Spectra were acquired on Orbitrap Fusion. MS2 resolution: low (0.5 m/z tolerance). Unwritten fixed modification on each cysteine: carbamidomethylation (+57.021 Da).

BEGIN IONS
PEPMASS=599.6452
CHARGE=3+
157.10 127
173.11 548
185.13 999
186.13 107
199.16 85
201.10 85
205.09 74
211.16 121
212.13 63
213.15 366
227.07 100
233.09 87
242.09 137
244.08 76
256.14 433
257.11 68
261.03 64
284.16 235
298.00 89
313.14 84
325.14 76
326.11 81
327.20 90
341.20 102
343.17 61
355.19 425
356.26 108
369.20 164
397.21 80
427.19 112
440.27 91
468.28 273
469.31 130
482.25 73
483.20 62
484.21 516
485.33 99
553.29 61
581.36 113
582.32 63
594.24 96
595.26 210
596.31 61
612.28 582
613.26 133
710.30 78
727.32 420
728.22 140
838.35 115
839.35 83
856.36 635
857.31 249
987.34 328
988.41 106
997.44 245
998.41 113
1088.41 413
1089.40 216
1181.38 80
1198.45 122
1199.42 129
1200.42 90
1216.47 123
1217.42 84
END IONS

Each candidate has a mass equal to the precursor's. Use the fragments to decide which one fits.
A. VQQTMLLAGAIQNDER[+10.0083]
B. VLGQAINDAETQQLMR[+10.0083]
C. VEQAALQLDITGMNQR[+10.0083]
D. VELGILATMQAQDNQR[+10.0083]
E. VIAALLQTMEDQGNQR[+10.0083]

VIAALLQTMEDQGNQR[+10.0083], candidate E. Matched ions (b and y): 3 for A, 5 for B, 5 for C, 5 for D and 16 for E.

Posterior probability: 0.99
Fragment annotation: 185.13 is y1, 856.36 is y7, 612.28 is y5, 484.21 is y4, 256.14 is a3, 355.19 is b4, 727.32 is y6, 1088.41 is y9, 213.15 is b2, 987.34 is y8, 468.28 is b5, 857.31 is y7 isotope, 284.16 is b3, 1089.40 is y9 isotope, 595.26 is y5-NH3, 728.22 is y6 isotope, 613.26 is y5 isotope, 1199.42 is y10-NH3, 157.10 is y2 2+, 1216.47 is y10, 1198.45 is y10-H2O, 838.35 is y7-H2O, 581.36 is b6, 427.19 is y3, 356.26 is b4 isotope, 988.41 is y8 isotope, 485.33 is y4 isotope, 594.24 is y5-H2O, 440.27 is a5, 1200.42 is y10-NH3 isotope, 327.20 is a4, 313.14 is y2, 1217.42 is y10 isotope, 710.30 is y6-NH3, 596.31 is y5-NH3 isotope, 553.29 is a6